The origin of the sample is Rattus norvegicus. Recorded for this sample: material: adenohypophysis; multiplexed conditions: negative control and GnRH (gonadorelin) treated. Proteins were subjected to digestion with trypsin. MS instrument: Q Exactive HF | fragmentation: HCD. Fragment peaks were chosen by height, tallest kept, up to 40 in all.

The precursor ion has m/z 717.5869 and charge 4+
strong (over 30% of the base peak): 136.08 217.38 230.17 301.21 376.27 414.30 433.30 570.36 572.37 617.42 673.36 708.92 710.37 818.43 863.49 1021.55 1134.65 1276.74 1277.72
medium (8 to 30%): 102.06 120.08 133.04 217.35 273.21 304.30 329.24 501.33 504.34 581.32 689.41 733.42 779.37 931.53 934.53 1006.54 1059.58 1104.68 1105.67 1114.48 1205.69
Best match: [TMT6plex]-TYSEC[Carbamidomethyl]EDGTYSPEISWYHGK[TMT6plex]
Confidence: probable, 90%
Modifications: a TMT 6/10/11-plex tag on the N-terminus, carbamidomethylation on C5 and a TMT 6/10/11-plex tag on K20; Chemical formula: C122[13C]8H185N27[15N]2O42S; Calculated monoisotopic mass: 2866.3162 Da; Explained intensity: 32%; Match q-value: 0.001; Protein match: Phosphatidylserine synthase 1 (Ptdss1, Q5PQL5); Precursor neutral mass: 2866.318 Da; Order taken from the database: T1-S3, C5-D7, G8-S11, P12-I14, S15-W16
Peak labels: y1 = 376.27, y2 = 433.30, y3 = 570.36, y4 = 733.42, y6 = 1006.54, y9^2+ = 673.36, b3 = 581.32, b4 = 710.37, b7 = 1114.48, immonium E = 102.06, immonium C(cam) = 133.04, immonium Y = 136.08, tag ion = 230.17